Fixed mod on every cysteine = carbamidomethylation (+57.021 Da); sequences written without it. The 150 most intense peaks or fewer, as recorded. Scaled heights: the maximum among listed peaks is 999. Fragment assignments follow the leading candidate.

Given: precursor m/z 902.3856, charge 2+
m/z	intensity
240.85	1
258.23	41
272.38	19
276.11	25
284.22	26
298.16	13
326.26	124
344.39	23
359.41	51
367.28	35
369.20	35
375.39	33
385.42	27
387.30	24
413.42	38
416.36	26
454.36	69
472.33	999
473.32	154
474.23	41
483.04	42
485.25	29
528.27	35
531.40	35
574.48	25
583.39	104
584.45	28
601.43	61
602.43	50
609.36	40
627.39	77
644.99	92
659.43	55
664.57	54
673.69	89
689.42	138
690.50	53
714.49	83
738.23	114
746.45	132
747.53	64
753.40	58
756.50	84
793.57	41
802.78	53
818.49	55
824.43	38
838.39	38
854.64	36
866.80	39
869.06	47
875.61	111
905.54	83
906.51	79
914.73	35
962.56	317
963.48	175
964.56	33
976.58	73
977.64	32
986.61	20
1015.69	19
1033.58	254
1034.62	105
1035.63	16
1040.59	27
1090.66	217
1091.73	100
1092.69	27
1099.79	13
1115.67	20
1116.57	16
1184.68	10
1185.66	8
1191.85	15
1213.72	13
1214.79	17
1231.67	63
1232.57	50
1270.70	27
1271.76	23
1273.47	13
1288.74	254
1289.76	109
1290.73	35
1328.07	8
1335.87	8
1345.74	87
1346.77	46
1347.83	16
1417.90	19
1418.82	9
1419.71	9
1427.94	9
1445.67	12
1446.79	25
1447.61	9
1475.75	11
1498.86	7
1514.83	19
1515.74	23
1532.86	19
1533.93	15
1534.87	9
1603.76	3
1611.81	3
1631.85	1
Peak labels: none made
ID: not identified
Measured neutral mass: 1802.757 Da

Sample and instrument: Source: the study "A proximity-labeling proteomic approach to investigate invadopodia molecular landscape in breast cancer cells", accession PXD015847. Species sampled: Homo sapiens. The digest was prepared with trypsin. Instrument for these spectra: LTQ Orbitrap Velos. Fragment tolerance: 0.5 m/z.